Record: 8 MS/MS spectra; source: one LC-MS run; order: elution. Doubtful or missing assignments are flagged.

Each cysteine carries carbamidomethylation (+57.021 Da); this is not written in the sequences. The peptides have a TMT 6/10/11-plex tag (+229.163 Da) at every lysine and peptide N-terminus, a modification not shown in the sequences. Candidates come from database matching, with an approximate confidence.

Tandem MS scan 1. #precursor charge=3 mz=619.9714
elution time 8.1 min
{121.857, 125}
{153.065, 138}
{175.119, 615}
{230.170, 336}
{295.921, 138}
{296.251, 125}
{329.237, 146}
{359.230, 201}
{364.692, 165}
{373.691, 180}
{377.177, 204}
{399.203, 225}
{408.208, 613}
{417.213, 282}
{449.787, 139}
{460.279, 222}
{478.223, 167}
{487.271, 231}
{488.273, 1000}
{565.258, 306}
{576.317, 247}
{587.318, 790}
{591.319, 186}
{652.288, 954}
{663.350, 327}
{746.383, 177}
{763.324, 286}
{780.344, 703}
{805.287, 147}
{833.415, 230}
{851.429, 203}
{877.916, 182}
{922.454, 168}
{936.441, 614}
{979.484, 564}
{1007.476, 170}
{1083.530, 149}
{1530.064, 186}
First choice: STTGSTSAGVQSSTSN(+0.98)R, 98%
Molecular formula: C69[13C]4H125N22[15N]O33; Measured neutral mass: 1856.892 Da; Stretches of unproven order: S1-G4, T6-S7, S15-N16
Fragment annotation: 175.119 y(1), 230.170 cleaved tag, 377.177 y(3), 478.223 y(4), 565.258 y(5), 576.317 b(4), 652.288 y(6), 663.350 b(5), 746.383 b(6)-H2O, 763.324 y(7)-NH3, 780.344 y(7), 833.415 b(7)-H2O, 851.429 b(7), 922.454 b(8), 936.441 y(9), 979.484 b(9), 1007.476 y(10)

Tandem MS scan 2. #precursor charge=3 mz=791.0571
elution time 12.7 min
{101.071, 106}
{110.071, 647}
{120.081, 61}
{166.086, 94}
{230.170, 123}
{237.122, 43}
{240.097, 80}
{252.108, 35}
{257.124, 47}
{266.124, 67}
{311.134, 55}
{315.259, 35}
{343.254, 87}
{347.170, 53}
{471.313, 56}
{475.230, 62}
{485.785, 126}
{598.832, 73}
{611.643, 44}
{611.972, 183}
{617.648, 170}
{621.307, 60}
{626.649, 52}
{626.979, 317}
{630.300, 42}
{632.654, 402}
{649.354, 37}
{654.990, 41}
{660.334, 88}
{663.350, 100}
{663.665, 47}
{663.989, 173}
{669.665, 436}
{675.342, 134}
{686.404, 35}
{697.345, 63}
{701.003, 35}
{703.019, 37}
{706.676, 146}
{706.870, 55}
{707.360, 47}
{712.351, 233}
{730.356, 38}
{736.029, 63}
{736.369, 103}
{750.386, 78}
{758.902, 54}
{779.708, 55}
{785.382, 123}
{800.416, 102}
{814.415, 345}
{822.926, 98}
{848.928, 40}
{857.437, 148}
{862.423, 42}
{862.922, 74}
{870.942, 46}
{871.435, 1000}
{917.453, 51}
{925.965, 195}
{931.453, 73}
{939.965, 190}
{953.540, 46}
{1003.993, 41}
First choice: LQTNQRPEESSQNHQQAF, 99%
Molecular formula: C96[13C]4H156N31[15N]O35; Measured neutral mass: 2370.149 Da; Stretches of unproven order: T3-N4, Q5-R6, P7-E8
Fragment annotation: 101.071 imm. Q, 110.071 imm. H, 120.081 imm. F, 166.086 y(1), 230.170 cleaved tag, 237.122 y(2), 252.108 int(NH), 257.124 int(QQ), 266.124 int(HQ), 315.259 a(1), 343.254 b(1), 347.170 y(3)-H2O, 471.313 b(2), 475.230 y(4)-H2O, 485.785 b(6)++, 598.832 b(8)++, 630.300 y(5), 663.350 b(9)++, 686.404 b(4), 706.870 b(10)++, 750.386 b(11)++, 785.382 parent-NH3+++, 814.415 b(12)++, 862.423 b(13)-H2O++, 862.922 b(13)-NH3++, 871.435 b(13)++, 931.453 b(14)-NH3++, 939.965 b(14)++, 953.540 b(6)-NH3, 1003.993 b(15)++

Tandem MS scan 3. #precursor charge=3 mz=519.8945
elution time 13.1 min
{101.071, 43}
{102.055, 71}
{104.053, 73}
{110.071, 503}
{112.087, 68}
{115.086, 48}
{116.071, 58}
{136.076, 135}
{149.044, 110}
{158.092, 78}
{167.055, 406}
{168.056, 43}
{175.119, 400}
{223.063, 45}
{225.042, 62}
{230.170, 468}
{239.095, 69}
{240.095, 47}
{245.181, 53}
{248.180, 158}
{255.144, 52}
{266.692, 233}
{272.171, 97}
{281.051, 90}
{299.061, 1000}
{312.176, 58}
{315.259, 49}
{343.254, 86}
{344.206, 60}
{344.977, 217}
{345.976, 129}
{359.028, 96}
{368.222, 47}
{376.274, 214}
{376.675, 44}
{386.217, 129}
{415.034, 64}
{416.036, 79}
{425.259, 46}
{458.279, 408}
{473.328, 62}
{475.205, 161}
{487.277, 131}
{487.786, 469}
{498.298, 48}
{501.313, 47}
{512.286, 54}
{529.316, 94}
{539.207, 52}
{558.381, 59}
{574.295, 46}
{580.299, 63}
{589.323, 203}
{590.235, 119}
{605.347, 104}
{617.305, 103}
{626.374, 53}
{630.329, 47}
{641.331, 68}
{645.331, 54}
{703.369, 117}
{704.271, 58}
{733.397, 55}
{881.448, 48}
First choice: IDMNSNN(+0.98)GCM(+15.99)R, 80%; else IDMNSN(+0.98)NGCM(+15.99)R, 10%
Measured neutral mass: 1556.662 Da
Fragment annotation (top candidate): 104.053 imm. M, 112.087 imm. R-NH3, 158.092 y(1)-NH3, 175.119 y(1), 230.170 cleaved tag, 315.259 a(1), 343.254 b(1), 458.279 b(2), 475.205 y(4)-CH4SO, 539.207 y(4), 589.323 b(3), 590.235 y(5)-CH4SO, 703.369 b(4)

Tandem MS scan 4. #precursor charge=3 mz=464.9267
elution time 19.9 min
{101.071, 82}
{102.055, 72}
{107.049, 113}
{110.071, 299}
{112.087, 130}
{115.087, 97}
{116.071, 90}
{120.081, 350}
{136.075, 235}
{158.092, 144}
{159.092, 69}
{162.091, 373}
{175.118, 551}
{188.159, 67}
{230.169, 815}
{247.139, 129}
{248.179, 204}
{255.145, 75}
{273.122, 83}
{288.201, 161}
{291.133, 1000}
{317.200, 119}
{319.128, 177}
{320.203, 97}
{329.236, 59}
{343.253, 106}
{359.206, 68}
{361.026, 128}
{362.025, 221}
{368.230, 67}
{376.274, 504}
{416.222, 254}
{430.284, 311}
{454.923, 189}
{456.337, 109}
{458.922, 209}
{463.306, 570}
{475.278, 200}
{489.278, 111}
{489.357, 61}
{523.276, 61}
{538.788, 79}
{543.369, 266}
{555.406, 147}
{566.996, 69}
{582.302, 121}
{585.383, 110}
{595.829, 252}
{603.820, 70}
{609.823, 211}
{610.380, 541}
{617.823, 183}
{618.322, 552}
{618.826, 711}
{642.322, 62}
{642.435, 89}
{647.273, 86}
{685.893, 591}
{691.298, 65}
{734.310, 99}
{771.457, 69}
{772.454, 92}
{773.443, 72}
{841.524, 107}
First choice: SILVSPEGPSR with a sodium ion in place of a proton (+21.982 Da) (unlocalised), 90%
Measured neutral mass: 1391.758 Da
Fragment annotation: 112.087 imm. R-NH3, 158.092 y(1)-NH3, 175.118 y(1), 230.169 cleaved tag, 317.200 b(1), 359.206 y(3), 416.222 y(4), 430.284 b(2), 458.922 parent-H2O+++, 538.788 y(10)++, 543.369 b(3), 642.435 b(4), 647.273 y(6)-NH3, 734.310 y(7)-NH3

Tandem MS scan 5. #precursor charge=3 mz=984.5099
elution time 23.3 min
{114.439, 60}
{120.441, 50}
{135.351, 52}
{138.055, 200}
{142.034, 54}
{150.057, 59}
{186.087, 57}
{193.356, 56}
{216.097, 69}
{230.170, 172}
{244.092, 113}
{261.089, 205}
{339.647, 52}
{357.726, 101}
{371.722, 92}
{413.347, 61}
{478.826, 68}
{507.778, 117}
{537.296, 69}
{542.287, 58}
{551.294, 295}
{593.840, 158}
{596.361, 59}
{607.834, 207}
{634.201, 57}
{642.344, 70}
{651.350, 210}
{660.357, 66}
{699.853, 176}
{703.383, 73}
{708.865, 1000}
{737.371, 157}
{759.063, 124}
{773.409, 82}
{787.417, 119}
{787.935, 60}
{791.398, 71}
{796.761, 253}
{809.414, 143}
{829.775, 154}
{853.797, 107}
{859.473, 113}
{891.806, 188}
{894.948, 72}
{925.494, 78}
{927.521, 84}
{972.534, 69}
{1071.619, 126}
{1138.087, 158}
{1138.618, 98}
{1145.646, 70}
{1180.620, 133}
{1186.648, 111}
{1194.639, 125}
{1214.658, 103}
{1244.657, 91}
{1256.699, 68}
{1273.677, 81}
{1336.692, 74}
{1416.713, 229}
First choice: RLNEGQSSLSN(+0.98)GVTDKELVANEM at M+1, 75%
Measured neutral mass: 2950.508 Da (M+1 peak)
Fragment annotation: 150.057 y(1), 186.087 int(GQ), 216.097 int(QS), 230.170 cleaved tag, 244.092 int(NE), 261.089 y(2)-H2O, 371.722 b(4)++, 507.778 b(7)++, 542.287 b(8)-H2O++, 551.294 b(8)++, 596.361 b(3)-NH3, 607.834 b(9)++, 642.344 b(10)-H2O++, 651.350 b(10)++, 699.853 b(11)-H2O++, 703.383 int(TDKE), 708.865 b(11)++, 737.371 b(12)++, 894.948 b(15)++, 927.521 b(6), 1138.087 b(17)++, 1194.639 b(18)++, 1214.658 b(9), 1336.692 b(21)++, 1416.713 b(11)

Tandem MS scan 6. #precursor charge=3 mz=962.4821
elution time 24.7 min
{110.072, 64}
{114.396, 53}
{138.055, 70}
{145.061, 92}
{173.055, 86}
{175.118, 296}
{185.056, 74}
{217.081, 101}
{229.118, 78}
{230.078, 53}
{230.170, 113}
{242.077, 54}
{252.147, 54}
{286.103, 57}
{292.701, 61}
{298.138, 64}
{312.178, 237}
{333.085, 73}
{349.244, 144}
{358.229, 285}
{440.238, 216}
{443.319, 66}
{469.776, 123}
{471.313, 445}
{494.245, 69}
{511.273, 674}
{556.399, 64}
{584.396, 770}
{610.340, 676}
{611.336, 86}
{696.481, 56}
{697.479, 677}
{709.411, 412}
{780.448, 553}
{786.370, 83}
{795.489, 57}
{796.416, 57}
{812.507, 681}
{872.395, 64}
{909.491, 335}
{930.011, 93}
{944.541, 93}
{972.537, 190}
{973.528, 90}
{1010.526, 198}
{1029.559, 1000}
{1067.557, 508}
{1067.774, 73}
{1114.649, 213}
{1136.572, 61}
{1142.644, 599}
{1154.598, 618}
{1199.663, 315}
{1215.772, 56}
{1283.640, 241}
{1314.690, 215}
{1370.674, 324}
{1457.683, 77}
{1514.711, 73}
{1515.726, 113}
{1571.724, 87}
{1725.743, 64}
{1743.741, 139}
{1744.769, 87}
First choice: QLLLDCGLGN(+0.98)GGSSESGTEAVVAQHR, 90%
Molecular formula: C116[13C]4H198N35[15N]O44S; Measured neutral mass: 2884.424 Da; Stretches of unproven order: none
Fragment annotation: 110.072 imm. H, 145.061 int(GS), 173.055 int(GN(+0.98)), 175.118 y(1), 217.081 int(SE), 229.118 int(LD), 230.078 int(GN(+0.98)G), 230.170 cleaved tag, 312.178 y(2), 333.085 int(DCG), 358.229 b(1), 440.238 y(3), 443.319 a(2), 471.313 b(2), 494.245 y(4)-NH3, 511.273 y(4), 556.399 a(3), 584.396 b(3), 610.340 y(5), 697.479 b(4), 709.411 y(6), 780.448 y(7), 786.370 y(16)++, 795.489 b(5)-NH3, 812.507 b(5), 872.395 y(18)++, 909.491 y(8), 944.541 a(6), 972.537 b(6), 1010.526 y(9), 1029.559 b(7), 1067.557 y(10), 1114.649 a(8), 1136.572 y(11)-H2O, 1142.644 b(8), 1154.598 y(11), 1199.663 b(9), 1283.640 y(12), 1314.690 b(10), 1370.674 y(13), 1457.683 y(14), 1514.711 y(15), 1515.726 y(15) isotope, 1571.724 y(16)

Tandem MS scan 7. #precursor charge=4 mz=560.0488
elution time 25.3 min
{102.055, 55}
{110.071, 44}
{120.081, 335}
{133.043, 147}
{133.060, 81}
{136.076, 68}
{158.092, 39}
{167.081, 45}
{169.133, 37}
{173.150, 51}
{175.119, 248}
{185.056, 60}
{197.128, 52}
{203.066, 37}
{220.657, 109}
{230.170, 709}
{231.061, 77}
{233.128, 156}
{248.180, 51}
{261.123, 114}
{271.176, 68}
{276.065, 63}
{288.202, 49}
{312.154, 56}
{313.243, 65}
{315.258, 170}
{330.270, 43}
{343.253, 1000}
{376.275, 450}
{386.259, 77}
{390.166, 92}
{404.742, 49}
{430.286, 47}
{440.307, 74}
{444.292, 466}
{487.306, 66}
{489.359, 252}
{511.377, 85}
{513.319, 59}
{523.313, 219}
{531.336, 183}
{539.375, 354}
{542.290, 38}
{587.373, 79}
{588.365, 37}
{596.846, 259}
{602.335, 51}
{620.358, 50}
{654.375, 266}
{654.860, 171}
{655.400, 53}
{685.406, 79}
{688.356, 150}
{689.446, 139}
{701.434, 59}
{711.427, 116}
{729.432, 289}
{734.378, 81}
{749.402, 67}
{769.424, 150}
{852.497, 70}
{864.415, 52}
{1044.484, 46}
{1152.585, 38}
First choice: LPVDDCDFKEN(+0.98)GVIR at M+1, 90%
Molecular formula: C92[13C]8H160N22[15N]2O31S; Measured neutral mass: 2236.166 Da (M+1 peak); Stretches of unproven order: C6-D7, E10-N11, G12-V13
Fragment annotation: 102.055 imm. E, 120.081 imm. F, 133.043 imm. C(cam), 158.092 y(1)-NH3, 169.133 int(PV-CO), 175.119 y(1), 197.128 int(PV), 203.066 int(DD-CO), 230.170 cleaved tag, 231.061 int(DD), 271.176 y(2)-NH3, 276.065 int(DC), 288.202 y(2), 312.154 int(PVD), 315.258 a(1), 343.253 b(1), 440.307 b(2), 444.292 y(4), 487.306 int(KE), 511.377 a(3), 523.313 y(7)++, 539.375 b(3), 542.290 y(5)-NH3, 596.846 y(8)++, 602.335 int(KEN(+0.98)), 620.358 int(DFK), 688.356 y(6), 734.378 y(10)++, 749.402 int(DFKE), 769.424 b(5), 1044.484 b(7)

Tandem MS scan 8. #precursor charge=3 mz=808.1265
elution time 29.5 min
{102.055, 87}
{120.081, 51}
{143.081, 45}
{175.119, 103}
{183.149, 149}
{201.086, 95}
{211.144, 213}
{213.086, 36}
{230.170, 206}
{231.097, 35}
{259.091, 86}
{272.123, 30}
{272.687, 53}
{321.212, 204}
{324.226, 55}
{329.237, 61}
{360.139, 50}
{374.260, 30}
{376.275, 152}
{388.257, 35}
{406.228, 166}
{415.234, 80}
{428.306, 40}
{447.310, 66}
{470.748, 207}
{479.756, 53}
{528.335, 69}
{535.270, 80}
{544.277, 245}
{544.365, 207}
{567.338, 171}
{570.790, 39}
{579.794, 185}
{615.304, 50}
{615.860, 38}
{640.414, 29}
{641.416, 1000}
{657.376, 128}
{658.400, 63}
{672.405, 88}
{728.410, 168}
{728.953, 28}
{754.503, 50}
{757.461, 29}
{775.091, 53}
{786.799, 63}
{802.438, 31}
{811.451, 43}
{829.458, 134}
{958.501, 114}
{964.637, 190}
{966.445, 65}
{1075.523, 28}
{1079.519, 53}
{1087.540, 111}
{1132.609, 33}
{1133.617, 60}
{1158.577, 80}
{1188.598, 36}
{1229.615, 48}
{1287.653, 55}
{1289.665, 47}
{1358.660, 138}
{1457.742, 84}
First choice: QGIEATEEAAEVPLLPPAK at M+1, 99%
Molecular formula: C103[13C]8H183N23[15N]2O34; Measured neutral mass: 2421.358 Da (M+1 peak); Stretches of unproven order: Q1-I3, P13-L14
Fragment annotation: 102.055 imm. E, 143.081 int(AA), 183.149 int(PL-CO), 201.086 int(EA), 211.144 int(PL), 213.086 int(TE-H2O), 230.170 cleaved tag, 231.097 int(TE), 259.091 int(EE), 272.123 int(EAA), 272.687 y(3)++, 321.212 y(4)++, 324.226 int(PLL), 360.139 int(TEE), 376.275 y(1), 447.310 y(2), 528.335 b(3), 544.365 y(3), 641.416 y(4), 657.376 b(4), 728.410 b(5), 754.503 y(5), 811.451 b(6)-H2O, 829.458 b(6), 958.501 b(7), 964.637 y(7), 1087.540 b(8), 1158.577 b(9), 1229.615 b(10), 1358.660 b(11), 1457.742 b(12)

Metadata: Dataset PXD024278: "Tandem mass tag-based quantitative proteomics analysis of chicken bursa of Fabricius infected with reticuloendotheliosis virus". The sample was obtained from Gallus gallus. The study examines how reticuloendotheliosis virus infection changes the proteome of the chicken bursa of Fabricius over time. Uninfected control chickens were compared with chickens 7, 14, 21 and 28 days after intraperitoneal infection, three chickens per group, using TMT labelling with all groups pooled in each multiplexed set. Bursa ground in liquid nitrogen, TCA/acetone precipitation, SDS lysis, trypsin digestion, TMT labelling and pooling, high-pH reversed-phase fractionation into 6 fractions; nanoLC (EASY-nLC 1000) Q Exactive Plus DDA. Experimental condition: strain: specific-pathogen-free chicken; material: bursa of Fabricius; fraction: 5. The peptides result from digestion with trypsin. Which instrument and fragmentation? Q Exactive Plus and HCD.